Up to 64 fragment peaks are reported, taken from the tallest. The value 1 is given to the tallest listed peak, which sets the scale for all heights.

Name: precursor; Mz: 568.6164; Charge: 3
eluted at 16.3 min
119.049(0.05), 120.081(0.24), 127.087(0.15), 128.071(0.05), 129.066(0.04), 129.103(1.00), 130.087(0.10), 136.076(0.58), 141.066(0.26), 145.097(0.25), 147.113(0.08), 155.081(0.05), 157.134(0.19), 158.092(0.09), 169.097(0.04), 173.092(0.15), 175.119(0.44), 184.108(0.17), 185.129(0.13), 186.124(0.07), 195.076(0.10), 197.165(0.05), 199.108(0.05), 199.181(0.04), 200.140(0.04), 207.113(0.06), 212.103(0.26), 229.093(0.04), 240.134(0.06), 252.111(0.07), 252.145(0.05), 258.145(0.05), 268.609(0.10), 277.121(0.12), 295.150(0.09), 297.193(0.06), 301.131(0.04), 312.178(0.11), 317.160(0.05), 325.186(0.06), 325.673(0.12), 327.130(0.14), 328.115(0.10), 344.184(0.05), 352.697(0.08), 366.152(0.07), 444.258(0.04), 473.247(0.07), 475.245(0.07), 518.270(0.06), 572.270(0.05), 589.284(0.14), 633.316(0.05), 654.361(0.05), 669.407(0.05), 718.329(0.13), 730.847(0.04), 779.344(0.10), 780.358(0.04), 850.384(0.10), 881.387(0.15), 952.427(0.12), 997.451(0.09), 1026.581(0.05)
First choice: AKLEQHFASC[Propionamide]GQASR, probability 40%
Measured neutral mass: 1702.827 Da
Labelled peaks: 175.119 -> y_1; 518.270 -> y_5; 779.344 -> y_7; 850.384 -> y_8; 997.451 -> y_9; 200.140 -> b_2; 158.092 -> y_1-NH3; 120.081 -> imm F

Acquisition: The digest was prepared with trypsin. Fragmentation technique: HCD.